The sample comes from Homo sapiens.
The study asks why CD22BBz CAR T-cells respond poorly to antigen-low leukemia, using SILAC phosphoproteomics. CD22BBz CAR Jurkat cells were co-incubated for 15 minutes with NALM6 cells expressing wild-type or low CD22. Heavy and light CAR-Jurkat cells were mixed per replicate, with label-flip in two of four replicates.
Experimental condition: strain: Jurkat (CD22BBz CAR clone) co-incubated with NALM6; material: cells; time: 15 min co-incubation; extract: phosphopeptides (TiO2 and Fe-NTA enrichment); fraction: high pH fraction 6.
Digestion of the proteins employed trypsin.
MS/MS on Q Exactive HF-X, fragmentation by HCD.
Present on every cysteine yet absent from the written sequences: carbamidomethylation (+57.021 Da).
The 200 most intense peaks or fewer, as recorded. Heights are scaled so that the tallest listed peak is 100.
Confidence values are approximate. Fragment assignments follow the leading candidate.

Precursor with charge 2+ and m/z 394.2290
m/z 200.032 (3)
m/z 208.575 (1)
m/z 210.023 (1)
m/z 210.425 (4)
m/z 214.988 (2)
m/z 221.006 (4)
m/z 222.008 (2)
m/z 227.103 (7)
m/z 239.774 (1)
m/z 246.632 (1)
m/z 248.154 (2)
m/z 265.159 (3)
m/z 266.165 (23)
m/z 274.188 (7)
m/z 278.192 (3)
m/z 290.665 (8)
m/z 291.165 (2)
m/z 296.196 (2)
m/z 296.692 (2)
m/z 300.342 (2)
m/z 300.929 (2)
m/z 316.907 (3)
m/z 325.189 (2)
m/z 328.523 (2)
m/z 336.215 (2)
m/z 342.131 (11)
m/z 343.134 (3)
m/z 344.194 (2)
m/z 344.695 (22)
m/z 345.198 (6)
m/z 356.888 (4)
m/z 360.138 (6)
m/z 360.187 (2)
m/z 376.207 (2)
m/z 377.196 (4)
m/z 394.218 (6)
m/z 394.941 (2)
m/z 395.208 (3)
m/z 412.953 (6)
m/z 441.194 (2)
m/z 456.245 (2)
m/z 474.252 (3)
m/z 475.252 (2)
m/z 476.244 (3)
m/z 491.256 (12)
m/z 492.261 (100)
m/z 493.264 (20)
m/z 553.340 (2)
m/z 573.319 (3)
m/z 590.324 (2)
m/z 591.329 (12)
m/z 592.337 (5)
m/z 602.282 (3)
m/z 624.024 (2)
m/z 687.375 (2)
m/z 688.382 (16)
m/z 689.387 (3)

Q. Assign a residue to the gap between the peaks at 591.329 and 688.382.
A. The match is proline (P): gap 97.053, residue mass 97.053.

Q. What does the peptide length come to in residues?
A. Number of residues: 7.

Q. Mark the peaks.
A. 266.165: y2 +DK(+4) | 492.261: y4 +PE | 246.632: y4^2 | 591.329: y5 +V | 688.382: y6 +P | 344.695: y6^2 | 296.196: b3 +VPV | 248.154: y2-H2O | 377.196: y3-H2O | 474.252: y4-H2O | 573.319: y5-H2O | 227.103: internal PE | 342.131: internal PED | 343.134: internal PED iso1 | 345.198: y6^2 iso1 | 475.252: y4-H2O iso1 | 493.264: y4 iso1 | 592.337: y5 iso1 | 689.387: y6 iso1

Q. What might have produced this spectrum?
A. VPVPEDK(+4) (0.95)

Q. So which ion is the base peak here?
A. m/z 492.261 = y4; the last 4 residues (PEDK), charge 1+.

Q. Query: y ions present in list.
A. y2, y4, y5 and y6.

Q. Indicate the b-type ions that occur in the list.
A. b3.